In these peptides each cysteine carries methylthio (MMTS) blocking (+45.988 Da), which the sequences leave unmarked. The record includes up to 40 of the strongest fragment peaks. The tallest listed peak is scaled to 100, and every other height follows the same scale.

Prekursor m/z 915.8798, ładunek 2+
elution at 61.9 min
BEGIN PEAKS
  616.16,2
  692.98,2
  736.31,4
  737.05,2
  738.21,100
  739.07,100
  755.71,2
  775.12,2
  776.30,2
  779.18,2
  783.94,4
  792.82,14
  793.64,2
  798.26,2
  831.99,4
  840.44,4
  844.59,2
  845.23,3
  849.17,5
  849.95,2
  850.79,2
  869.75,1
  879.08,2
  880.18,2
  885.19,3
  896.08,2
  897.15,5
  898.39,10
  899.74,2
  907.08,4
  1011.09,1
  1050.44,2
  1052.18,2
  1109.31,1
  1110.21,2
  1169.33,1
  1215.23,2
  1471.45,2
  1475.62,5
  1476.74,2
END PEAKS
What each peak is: 1052.18 -> b9, 907.08 -> p-H2O++
Leading candidate: AETECQNTEYQQLLD
How sure: 0.60
Close rivals: anything else [0.40]

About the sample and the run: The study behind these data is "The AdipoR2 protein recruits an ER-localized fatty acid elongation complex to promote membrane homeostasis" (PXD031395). Species in the dataset: Caenorhabditis elegans and Homo sapiens. Recorded for this sample: material: whole worms; extract: anti-HA immunoprecipitate; method: Orbitrap Fusion, CID ion trap. The peptides come from proteins digested with trypsin. Peptide fragmentation: CID. Fragments were measured at unit resolution, so match them within 0.5 m/z.